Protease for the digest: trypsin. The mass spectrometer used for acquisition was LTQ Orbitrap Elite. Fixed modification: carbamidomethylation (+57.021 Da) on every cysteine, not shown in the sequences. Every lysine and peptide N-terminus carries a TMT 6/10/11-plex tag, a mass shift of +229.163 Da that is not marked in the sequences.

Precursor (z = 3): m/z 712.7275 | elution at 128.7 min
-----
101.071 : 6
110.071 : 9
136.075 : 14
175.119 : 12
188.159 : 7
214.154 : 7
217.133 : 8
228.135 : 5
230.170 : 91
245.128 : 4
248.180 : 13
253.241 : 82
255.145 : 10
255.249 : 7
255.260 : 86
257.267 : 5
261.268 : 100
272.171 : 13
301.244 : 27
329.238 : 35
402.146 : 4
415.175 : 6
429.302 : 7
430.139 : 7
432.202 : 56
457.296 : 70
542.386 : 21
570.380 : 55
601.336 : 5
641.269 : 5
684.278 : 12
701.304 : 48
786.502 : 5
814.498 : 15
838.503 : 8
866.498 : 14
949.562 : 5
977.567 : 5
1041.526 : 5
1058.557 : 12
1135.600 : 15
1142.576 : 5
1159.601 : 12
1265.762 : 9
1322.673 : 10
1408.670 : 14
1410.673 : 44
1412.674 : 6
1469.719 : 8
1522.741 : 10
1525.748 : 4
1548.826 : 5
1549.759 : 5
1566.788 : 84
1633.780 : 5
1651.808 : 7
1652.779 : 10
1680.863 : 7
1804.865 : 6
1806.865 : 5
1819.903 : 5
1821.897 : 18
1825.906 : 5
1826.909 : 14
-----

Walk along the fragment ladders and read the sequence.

The 3+ precursor at m/z 712.7275 corresponds to a neutral mass of 2135.161 Da.

y fragments, read from the C-terminus, starting with one water and one proton (19.018):
y1 175.119: +156.101 = R
y2 272.171: +97.052 = P
y3 432.202: +160.031 = C(+57.02)
y(n) 701.304: +269.102 = an open gap
y(n) 1058.557: +357.253 = K(+229.16)
y(n) 1159.601: +101.044 = T
y(n) 1322.673: +163.072 = Y
y(n) 1566.788: +244.115 = a gap that could be F + P, or L/I + M
Subtract the last y ion from the whole peptide (MH+): 569.38 = an open gap

The b ions, taken from the N-terminus, build up from a proton (1.007):
b1 329.238: +328.231 = V with the terminal +229.16
b2 457.296: +128.058 = Q
b3 570.380: +113.084 = L/I
b5 814.498: +244.118 = a gap that could be F + P, or L/I + M
b6 977.567: +163.069 = Y

Putting the steps together: VQL[gap 244.118]YTK[gap 269.102]CPR. This is not a full sequence. Leu and Ile weigh the same, so both are written L.

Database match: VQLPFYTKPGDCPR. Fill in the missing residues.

PF weighs 244.121, for the gap of 244.118.
PGD weighs 269.101, for the gap of 269.102.
The peptide's calculated mass is 2135.160 Da.

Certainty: confident
What each peak is:
175.12: y1
272.17: y2
432.20: y3
701.30: y6
1058.56: y7
1159.60: y8
1322.67: y9
1566.79: y11
329.24: b1
457.30: b2
570.38: b3
814.50: b5
977.57: b6
255.15: y2-NH3
415.18: y3-NH3
684.28: y6-NH3
1041.53: y7-NH3
1142.58: y8-NH3
1549.76: y11-NH3
301.24: a1
429.30: a2
542.39: a3
786.50: a5
217.13: internal PF-CO
245.13: internal PF
430.14: internal PGDC
866.50: internal PFYTK
101.07: immonium Q
136.08: immonium Y
230.17: whole tag